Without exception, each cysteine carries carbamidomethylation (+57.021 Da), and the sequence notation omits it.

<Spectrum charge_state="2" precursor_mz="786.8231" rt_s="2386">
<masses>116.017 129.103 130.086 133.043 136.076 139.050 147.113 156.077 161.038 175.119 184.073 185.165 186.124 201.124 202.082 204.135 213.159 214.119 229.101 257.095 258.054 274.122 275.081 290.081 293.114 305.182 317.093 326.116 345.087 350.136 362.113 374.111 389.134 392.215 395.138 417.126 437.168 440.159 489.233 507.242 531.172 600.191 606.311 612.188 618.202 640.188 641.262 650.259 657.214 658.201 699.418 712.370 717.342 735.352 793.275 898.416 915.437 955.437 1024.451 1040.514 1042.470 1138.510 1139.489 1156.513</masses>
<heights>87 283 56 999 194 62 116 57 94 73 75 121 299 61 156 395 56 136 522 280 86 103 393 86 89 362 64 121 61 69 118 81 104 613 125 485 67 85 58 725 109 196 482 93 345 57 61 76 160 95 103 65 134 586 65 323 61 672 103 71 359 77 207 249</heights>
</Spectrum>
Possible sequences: no peptide assigned

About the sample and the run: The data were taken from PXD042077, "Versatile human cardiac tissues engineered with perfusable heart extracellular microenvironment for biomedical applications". The sample was obtained from Sus scrofa domesticus. Porcine hearts decellularized and processed to ECM hydrogel; bottom-up proteomics digestion; LC-MS/MS on Q Exactive HF. The sample: material: decellularized heart extracellular matrix hydrogel. Proteins were cut into peptides with trypsin. MS instrument: Q Exactive HF | fragmentation: HCD.